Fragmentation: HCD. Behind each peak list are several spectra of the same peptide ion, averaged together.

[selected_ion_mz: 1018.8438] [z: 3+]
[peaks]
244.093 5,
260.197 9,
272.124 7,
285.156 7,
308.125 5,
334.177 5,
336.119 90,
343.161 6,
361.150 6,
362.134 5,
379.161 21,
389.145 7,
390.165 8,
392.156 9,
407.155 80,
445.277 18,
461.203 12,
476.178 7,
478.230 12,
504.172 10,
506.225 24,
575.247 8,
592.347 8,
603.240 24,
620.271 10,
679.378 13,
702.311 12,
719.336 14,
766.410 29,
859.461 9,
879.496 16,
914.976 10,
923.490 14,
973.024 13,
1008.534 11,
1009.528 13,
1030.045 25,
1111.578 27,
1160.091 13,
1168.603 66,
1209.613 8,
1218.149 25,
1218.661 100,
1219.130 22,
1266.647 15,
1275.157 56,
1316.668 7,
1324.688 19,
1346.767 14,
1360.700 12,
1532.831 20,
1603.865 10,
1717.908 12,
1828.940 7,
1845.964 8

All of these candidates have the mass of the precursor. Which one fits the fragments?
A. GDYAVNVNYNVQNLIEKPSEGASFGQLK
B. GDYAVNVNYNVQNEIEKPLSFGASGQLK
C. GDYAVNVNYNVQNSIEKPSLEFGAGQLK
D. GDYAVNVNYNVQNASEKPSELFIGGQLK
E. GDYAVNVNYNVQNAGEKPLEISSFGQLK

E = GDYAVNVNYNVQNAGEKPLEISSFGQLK. The matched b and y ions number 21 for A, 19 for B, 19 for C, 20 for D and 25 for E.

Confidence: 99%
Assigned peaks:
y2: 260.20
int AVN: 285.16
a3: 308.13
int YAV: 334.18
b3: 336.12
a4: 379.16
b4-H2O: 389.15
int NYN: 392.16
b4: 407.16
y4: 445.28
a5: 478.23
b5: 506.23
y5: 592.35
b6-NH3: 603.24
b6: 620.27
y6: 679.38
b7-NH3: 702.31
b7: 719.34
y7: 766.41
y16^2+: 859.46
y8: 879.50
y17-NH3^2+: 914.98
y17^2+: 923.49
y18^2+: 973.02
y9: 1008.53
y9 M+1: 1009.53
y19^2+: 1030.05
y20^2+: 1111.58
y21-NH3^2+: 1160.09
y21^2+: 1168.60
y22-NH3^2+: 1209.61
y23-NH3^2+: 1266.65
y23^2+: 1275.16
y24^2+: 1324.69
y12: 1346.77
y14: 1532.83
y15: 1603.87
y16: 1717.91
y17-NH3: 1828.94
y17: 1845.96